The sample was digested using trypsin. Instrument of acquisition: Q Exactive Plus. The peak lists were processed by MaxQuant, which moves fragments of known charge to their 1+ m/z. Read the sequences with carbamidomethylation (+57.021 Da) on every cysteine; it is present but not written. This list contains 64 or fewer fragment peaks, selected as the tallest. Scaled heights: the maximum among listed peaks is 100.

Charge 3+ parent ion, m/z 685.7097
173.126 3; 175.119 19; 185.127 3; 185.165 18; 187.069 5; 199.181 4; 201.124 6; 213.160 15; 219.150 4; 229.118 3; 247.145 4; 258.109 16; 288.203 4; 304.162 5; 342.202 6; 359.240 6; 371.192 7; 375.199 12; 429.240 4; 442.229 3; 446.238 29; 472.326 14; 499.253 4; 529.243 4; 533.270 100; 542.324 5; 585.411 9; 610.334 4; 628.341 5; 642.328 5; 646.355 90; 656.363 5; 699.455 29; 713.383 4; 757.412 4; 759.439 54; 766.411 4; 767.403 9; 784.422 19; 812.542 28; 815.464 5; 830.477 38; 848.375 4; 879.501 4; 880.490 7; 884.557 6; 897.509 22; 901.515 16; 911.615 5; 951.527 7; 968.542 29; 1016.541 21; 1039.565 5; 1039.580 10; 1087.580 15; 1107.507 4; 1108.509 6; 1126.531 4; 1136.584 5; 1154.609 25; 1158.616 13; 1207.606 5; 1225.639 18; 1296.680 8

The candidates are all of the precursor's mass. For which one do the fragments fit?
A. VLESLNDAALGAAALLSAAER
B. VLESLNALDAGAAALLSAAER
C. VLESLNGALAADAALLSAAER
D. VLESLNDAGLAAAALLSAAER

VLESLNGALAADAALLSAAER, labeled C. Matched b and y ions by option: 18 for A, 18 for B, 26 for C and 18 for D.

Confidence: 99%
Fragment matches: 175.119 (y_1), 304.162 (y_2), 375.199 (y_3), 446.238 (y_4), 533.270 (y_5), 646.355 (y_6), 759.439 (y_7), 830.477 (y_8), 901.515 (y_9), 1016.541 (y_10), 1087.580 (y_11), 1158.616 (y_12), 757.412 (y_16++), 213.160 (b_2), 342.202 (b_3), 429.240 (b_4), 542.324 (b_5), 656.363 (b_6), 713.383 (b_7), 784.422 (b_8), 897.509 (b_9), 968.542 (b_10), 1039.580 (b_11), 1154.609 (b_12), 1225.639 (b_13), 1296.680 (b_14), 628.341 (y_6-H2O), 766.411 (b_8-H2O), 767.403 (b_8-NH3), 879.501 (b_9-H2O), 951.527 (b_10-NH3), 185.165 (a_2), 201.124 (SL internal), 258.109 (AAD internal), 371.192 (LAAD internal)